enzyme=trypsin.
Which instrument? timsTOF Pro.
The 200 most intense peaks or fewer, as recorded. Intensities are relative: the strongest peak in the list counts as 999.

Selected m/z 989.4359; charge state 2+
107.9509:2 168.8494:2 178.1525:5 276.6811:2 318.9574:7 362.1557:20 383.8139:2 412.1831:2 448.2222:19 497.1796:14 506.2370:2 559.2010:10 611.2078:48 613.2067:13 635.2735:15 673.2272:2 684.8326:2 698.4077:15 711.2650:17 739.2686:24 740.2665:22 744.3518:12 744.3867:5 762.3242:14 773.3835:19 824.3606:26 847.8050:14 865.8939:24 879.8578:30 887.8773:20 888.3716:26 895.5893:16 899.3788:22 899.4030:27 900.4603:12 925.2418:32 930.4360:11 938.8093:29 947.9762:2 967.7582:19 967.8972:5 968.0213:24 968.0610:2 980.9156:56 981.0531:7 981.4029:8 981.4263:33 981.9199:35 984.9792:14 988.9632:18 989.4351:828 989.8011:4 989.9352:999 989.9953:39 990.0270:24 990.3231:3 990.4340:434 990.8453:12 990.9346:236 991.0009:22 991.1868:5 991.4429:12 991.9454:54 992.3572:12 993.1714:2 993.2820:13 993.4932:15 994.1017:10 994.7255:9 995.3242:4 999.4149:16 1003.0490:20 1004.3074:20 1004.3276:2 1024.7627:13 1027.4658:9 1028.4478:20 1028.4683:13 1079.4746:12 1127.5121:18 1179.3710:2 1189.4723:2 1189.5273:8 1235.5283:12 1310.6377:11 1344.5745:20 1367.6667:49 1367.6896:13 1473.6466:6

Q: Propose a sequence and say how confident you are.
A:
* C(cam)SFTDGALVQHQEWDGK (confidence 0.99)

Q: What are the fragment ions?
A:
762.3242 → y6
899.4030 → y7
1027.4658 → y8
1310.6377 → y11
1367.6667 → y12
865.8939 → y15^2
611.2078 → b5
739.2686 → b7
1079.4746 → b10
1344.5745 → b12
1473.6466 → b13
887.8773 → b15^2
980.9156 → precursor-NH3^2
989.4351 → precursor^2
740.2665 → b7 M+1
888.3716 → b15^2 M+1
989.9352 → precursor^2 M+1

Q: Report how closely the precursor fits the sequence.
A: The m/z calculates to 989.4416, so the error is -5.8 ppm.

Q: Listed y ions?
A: y6, y7, y8, y11, y12 and y15.